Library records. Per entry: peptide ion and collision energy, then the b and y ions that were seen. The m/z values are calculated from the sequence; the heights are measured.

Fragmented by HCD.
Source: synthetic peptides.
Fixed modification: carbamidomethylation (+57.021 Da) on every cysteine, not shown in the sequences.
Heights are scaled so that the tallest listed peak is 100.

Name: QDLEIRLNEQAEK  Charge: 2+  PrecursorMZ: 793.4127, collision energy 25
147.113 <16> [y1]
244.093 <5> [b2]
276.155 <13> [y2]
347.193 <13> [y3]
475.251 <16> [y4]
486.219 <13> [b4]
550.807 <11> [y9^2]
599.304 <3> [b5]
620.320 <3> [b10^2]
655.839 <16> [b11^2]
671.870 <100> [y11^2]
720.360 <16> [b12^2]
729.383 <11> [y12^2]
982.532 <5> [b8]
1100.606 <13> [y9]
1111.574 <16> [b9]
1239.633 <13> [b10]
1310.670 <13> [b11]
1439.713 <16> [b12]

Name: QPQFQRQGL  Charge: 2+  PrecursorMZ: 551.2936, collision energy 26
132.102 <45> [y1]
189.123 <36> [y2]
317.182 <9> [y3]
438.738 <18> [y7^2]
473.283 <100> [y4]
485.746 <18> [b8^2]
487.264 <18> [y8^2]
501.246 <9> [b4]
601.342 <91> [y5]
748.410 <91> [y6]
876.469 <55> [y7]

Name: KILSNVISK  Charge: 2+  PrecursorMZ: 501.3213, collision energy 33
147.113 <13> [y1]
234.145 <42> [y2]
242.186 <8> [b2]
347.229 <21> [y3]
355.270 <5> [b3]
446.297 <6> [y4]
556.345 <6> [b5]
560.340 <7> [y5]
647.372 <30> [y6]
655.414 <17> [b6]
760.456 <100> [y7]
768.498 <7> [b7]
855.530 <5> [b8]
873.540 <43> [y8]

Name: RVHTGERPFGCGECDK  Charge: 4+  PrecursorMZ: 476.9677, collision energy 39
147.113 <100> [y1]
197.121 <69> [b3^2]
247.645 <15> [b4^2]
256.177 <90> [b2]
262.140 <64> [y2]
340.677 <5> [b6^2]
360.861 <7> [b9^3]
379.869 <8> [b10^3]
393.236 <84> [b3]
418.728 <21> [b7^2]
422.170 <83> [y3]
540.789 <21> [b9^2]
551.213 <12> [y4]
551.305 <6> [b5]
569.299 <62> [b10^2]
608.234 <57> [y5]
613.258 <8> [y10^2]
649.315 <16> [b11^2]
677.825 <37> [b12^2]
680.347 <11> [b6]
706.290 <55> [y12^2]
742.347 <37> [b13^2]
756.814 <17> [y13^2]
768.265 <12> [y6]
825.287 <24> [y7]
972.355 <6> [y8]
1069.408 <14> [y9]

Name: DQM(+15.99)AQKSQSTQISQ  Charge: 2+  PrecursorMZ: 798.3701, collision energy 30
147.076 <39> [y1]
234.108 <100> [y2]
244.093 <29> [b2]
347.193 <19> [y3]
391.128 <27> [b3]
462.165 <16> [b4]
467.208 <7> [b8^2]
475.251 <8> [y4]
510.724 <6> [b9^2]
561.248 <5> [b10^2]
590.224 <15> [b5]
625.278 <19> [b11^2]
681.820 <8> [b12^2]
718.319 <6> [b6]
725.336 <5> [b13^2]
805.351 <12> [b7]
933.409 <17> [b8]
1020.441 <11> [b9]
1121.489 <9> [b10]
1134.575 <5> [y10]
1249.548 <16> [b11]
1352.647 <5> [y12]
1362.632 <11> [b12]

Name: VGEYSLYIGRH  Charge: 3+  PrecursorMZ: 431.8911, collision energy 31
156.077 <95> [y1]
157.097 <19> [b2]
241.645 <10> [y4^2]
286.140 <11> [b3]
312.178 <9> [y2]
323.177 <9> [y5^2]
369.199 <90> [y3]
379.719 <5> [y6^2]
423.235 <15> [y7^2]
449.203 <3> [b4]
482.283 <100> [y4]
504.767 <16> [y8^2]
536.235 <3> [b5]
569.288 <3> [y9^2]
569.798 <3> [b10^2]
597.799 <21> [y10^2]
649.319 <3> [b6]
758.431 <21> [y6]
845.463 <39> [y7]
982.488 <2> [b9]
1008.526 <10> [y8]

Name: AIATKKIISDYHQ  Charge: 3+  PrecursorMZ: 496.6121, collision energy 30
147.076 <11> [y1]
185.128 <42> [b2]
256.166 <5> [b3]
284.135 <20> [y2]
357.213 <2> [b4]
363.747 <2> [b7^2]
381.674 <2> [y6^2]
420.289 <2> [b8^2]
447.199 <23> [y3]
502.264 <5> [y8^2]
521.319 <3> [b10^2]
562.226 <6> [y4]
566.311 <12> [y9^2]
613.403 <3> [b6]
616.835 <17> [y10^2]
649.258 <35> [y5]
652.354 <100> [y11^2]
671.380 <8> [b12^2]
708.896 <4> [y12^2]
726.487 <4> [b7]
762.342 <17> [y6]
875.426 <12> [y7]
1003.521 <10> [y8]
1204.694 <1> [b11]

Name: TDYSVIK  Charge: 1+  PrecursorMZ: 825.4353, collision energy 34
147.113 <43> [y1]
217.082 <66> [b2]
260.197 <89> [y2]
359.265 <36> [y3]
380.145 <72> [b3]
446.297 <43> [y4]
467.177 <100> [b4]
566.246 <34> [b5]
609.361 <64> [y5]
679.330 <6> [b6]
724.388 <4> [y6]